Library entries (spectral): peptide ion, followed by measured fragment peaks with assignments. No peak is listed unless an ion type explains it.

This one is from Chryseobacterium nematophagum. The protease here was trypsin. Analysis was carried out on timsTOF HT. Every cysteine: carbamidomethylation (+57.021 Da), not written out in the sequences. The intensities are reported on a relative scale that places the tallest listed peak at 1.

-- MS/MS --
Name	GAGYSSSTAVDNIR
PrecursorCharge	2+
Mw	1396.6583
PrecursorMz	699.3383
321.156, 0.12 [a(4)]
349.157, 0.05 [b(4)]
402.250, 0.17 [y(3)]
436.187, 0.09 [b(5)]
517.276, 0.13 [y(4)]
610.249, 0.10 [b(7)]
616.339, 0.39 [y(5)]
626.301, 0.08 [y(12)-H2O^2]
687.372, 0.32 [y(6)]
788.427, 0.53 [y(7)]
875.462, 0.38 [y(8)]
944.471, 0.13 [y(9)-H2O]
962.489, 0.54 [y(9)]
1049.522, 1.00 [y(10)]
1269.600, 0.09 [y(12)]
Match confidence: confident, 99%